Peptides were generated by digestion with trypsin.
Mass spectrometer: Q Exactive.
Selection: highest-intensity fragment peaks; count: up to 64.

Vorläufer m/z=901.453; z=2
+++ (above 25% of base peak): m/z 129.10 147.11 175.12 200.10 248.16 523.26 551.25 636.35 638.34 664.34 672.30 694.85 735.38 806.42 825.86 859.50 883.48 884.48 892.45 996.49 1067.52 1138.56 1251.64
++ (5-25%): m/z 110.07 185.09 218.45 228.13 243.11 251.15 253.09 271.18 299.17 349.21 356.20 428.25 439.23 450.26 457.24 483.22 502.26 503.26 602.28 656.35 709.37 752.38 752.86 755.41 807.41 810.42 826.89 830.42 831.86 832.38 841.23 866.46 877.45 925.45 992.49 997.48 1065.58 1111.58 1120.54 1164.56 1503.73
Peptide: AAGVDHLAAADTASTTTTK, secure
Modified residues: none
Chemical formula: C74H124N22O30
Theoretical neutral mass: 1800.8854 Da
Share of listed intensity explained: 60%
Measured neutral mass: 1800.891 Da
Marked peaks: 110.07 = imm(H), 129.10 = y1-H2O, 147.11 = y1, 200.10 = b3, 228.13 = int(AGV), 248.16 = y2, 251.15 = int(HL), 253.09 = int(DH), 271.18 = a4, 299.17 = b4, 349.21 = y3, 439.23 = b10(2+), 450.26 = y4, 523.26 = a6, 551.25 = b6, 636.35 = a7, 638.34 = y6, 664.34 = b7, 694.85 = y14(2+), 709.37 = y7, 735.38 = b8, 752.38 = y15(2+), 806.42 = b9, 810.42 = y8, 830.42 = y17(2+), 877.45 = b10, 892.45 = prec-H2O(2+), 925.45 = y9, 992.49 = b11, 996.49 = y10, 1067.52 = y11, 1120.54 = y12-H2O, 1138.56 = y12, 1164.56 = b13, 1251.64 = y13, 1503.73 = y15